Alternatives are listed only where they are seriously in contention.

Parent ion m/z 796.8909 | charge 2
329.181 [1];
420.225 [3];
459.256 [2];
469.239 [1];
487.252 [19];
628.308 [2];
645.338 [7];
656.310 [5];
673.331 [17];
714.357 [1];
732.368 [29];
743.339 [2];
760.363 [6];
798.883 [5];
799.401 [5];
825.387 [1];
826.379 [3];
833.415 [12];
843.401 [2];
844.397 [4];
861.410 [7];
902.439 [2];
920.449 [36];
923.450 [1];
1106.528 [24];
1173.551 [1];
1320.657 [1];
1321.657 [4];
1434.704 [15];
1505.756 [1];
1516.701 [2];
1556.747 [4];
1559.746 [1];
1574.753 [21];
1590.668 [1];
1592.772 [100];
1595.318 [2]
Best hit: SANK[+86.0368]WSTPSGASWK [0.90]
Intensity explained: 84%
Bonds covered: 7 of 13
Source protein: Peroxisomal bifunctional enzyme (Ehhadh, Q9DBM2)
Taxon: Mus musculus
Precursor neutral mass: 1591.767 Da
Assigned peaks:
  329.181 int(NK[+86.0368])
  420.225 y_3
  459.256 a_4
  469.239 b_4-H2O
  487.252 b_4
  645.338 a_5
  656.310 b_5-NH3
  673.331 b_5
  714.357 y_7-H2O
  732.368 y_7
  743.339 b_6-NH3
  760.363 b_6
  833.415 y_8
  843.401 b_7-H2O
  861.410 b_7
  902.439 y_9-H2O
  920.449 y_9
  1106.528 y_10
  1173.551 b_11
  1320.657 y_11
  1434.704 y_12
  1592.772 parent

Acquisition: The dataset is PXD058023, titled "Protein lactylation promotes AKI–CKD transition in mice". Sample: Mus musculus. Recorded for this sample: material: kidney. The proteins were cleaved with trypsin. What were the spectra measured on? timsTOF Pro. Fragment peaks have been charge-reduced to 1+ wherever their charge could be determined.